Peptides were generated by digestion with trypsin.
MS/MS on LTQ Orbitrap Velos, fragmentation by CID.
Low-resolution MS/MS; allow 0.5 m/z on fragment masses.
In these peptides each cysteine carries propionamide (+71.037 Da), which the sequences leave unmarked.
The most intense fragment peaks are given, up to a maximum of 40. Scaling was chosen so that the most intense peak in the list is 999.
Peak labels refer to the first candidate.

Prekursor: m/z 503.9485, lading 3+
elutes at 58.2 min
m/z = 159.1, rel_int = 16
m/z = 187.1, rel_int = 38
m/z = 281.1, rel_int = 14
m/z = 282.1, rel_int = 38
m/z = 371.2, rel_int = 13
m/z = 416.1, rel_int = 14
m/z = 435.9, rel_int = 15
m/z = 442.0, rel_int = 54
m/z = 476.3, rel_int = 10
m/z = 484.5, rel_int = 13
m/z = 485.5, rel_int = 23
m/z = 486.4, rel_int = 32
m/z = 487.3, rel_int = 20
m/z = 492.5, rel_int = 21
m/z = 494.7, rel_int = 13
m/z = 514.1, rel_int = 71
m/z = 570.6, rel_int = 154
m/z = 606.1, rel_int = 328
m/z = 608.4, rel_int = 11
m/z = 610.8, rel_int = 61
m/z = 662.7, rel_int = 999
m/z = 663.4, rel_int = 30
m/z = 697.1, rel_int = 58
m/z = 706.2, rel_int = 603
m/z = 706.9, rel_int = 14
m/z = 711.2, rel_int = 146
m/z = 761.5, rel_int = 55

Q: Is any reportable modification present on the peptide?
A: No modifications to list.

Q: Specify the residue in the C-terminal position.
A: Lysine (K).

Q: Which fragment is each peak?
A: y8^2 at 485.5, y9^2 +G at 514.1, y10^2 +L at 570.6, y11^2 +A at 606.1, y12^2 +L at 662.7, y12^3 at 442.0, y13^2 +S at 706.2, b2 +VS at 187.1, y13-H2O^2 at 697.1, b3-H2O at 282.1

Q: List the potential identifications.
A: VSLALGVFDKGFEK
Match confidence: 99%